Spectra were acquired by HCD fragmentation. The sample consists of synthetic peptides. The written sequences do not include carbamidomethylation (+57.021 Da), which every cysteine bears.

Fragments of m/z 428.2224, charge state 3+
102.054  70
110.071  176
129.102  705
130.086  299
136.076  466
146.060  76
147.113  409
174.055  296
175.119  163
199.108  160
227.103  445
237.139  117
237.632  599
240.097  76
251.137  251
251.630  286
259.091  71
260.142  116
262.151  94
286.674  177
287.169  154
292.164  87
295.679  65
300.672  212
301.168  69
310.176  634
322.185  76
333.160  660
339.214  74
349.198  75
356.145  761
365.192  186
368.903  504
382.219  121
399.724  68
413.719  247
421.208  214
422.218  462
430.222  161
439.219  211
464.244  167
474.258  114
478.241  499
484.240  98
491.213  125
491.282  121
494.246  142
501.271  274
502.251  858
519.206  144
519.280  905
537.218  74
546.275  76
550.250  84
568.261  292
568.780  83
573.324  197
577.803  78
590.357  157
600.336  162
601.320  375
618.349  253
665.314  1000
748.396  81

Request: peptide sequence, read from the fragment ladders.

Neutral precursor mass: 1281.645 Da, from m/z 428.2224 at charge 3+.

y ladder, read from the C-terminal end, beginning with water plus a proton (19.018):
y1 147.113: +128.095 = K
y2 310.176: +163.063 = Y
y3 439.219: +129.043 = E
y4 568.261: +129.042 = E
y5 665.314: +97.053 = P
From the last y ion to the intact peptide (MH+): 617.34 = a gap, left open

b ladder as read from the N-terminus, with a proton (1.007) as the base:
b? 382.219: +381.212 = a gap, left open
b? 519.280: +137.061 = H
b? 618.349: +99.069 = V

That gives [381.212]HVPEEYK; these steps do not settle the rest.

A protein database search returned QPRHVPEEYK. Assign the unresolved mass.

381.212 = QPR (calculated 381.212)
The whole peptide comes to 1281.647 Da, against 1281.645 measured.

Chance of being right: 0.99
Fragment matches: 665.314 = y5+ | 519.280 = b4+ | 502.251 = b4-NH3+ | 356.145 = PEE internal | 129.102 = y1-H2O+ | 333.160 = y5++ | 310.176 = y2+ | 478.241 = b8-H2O++ | 136.076 = immonium Y | 422.218 = precursor-H2O+++ | 227.103 = PE internal | 147.113 = y1+ | 601.320 = b5-NH3+ | 130.086 = y1-NH3+ | 568.261 = y4+ | 251.630 = b4-NH3++ | 501.271 = b4-H2O+ | 618.349 = b5+ | 251.137 = b4-H2O++ | 413.719 = b7-H2O++ | 421.208 = y3-H2O+ | 300.672 = b5-H2O++ | 439.219 = y3+ | 365.192 = b3-NH3+ | 110.071 = immonium H | 600.336 = b5-H2O+ | 199.108 = PE-CO internal | 519.206 = PEEY internal | 491.282 = a4+ | 382.219 = b3+ | 260.142 = b4++ | 292.164 = y2-H2O+ | 550.250 = y4-H2O+ | 568.780 = b9++ | 577.803 = y9++ | 349.198 = b6-H2O++ | 259.091 = EE internal | 102.054 = immonium E | 301.168 = b5-NH3++